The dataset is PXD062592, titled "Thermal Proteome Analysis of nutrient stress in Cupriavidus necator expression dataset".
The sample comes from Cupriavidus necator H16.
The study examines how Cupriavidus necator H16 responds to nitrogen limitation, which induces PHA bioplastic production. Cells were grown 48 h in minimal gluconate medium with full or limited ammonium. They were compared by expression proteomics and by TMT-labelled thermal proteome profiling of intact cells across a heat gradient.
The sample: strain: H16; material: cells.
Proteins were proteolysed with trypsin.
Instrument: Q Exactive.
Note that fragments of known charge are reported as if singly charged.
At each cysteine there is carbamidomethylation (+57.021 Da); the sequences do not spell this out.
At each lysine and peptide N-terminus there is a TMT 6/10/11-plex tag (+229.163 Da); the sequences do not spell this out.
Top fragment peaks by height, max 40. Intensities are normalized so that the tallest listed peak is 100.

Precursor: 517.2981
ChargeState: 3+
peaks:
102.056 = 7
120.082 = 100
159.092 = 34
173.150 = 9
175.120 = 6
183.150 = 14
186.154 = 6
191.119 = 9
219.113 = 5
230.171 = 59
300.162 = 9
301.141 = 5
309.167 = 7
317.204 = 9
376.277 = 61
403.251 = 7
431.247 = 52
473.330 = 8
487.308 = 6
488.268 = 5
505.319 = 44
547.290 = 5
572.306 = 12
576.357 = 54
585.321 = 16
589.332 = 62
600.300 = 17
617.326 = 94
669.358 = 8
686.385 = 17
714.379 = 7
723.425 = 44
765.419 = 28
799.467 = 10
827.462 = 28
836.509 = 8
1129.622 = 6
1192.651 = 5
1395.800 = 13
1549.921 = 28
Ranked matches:
* SNWPLFAEK, probability 99%
Modified residues: only the fixed ones | Chemical formula: C68[13C]8H114N14[15N]2O18 | Monoisotopic mass: 1548.8706 Da | Backbone bonds with an ion: 8 of 8 | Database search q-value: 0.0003 | Observed mass: 1548.872 Da | Termini: one end was not made by the enzyme
Annotated peaks: 376.277 (y1), 505.319 (y2), 576.357 (y3), 723.425 (y4), 836.509 (y5), 317.204 (b1), 431.247 (b2), 617.326 (b3), 714.379 (b4), 827.462 (b5), 487.308 (y2-H2O), 600.300 (b3-NH3), 403.251 (a2), 589.332 (a3), 686.385 (a4), 799.467 (a5), 191.119 (int FA-CO), 219.113 (int FA), 102.056 (imm E), 120.082 (imm F), 159.092 (imm W), 230.171 (whole tag)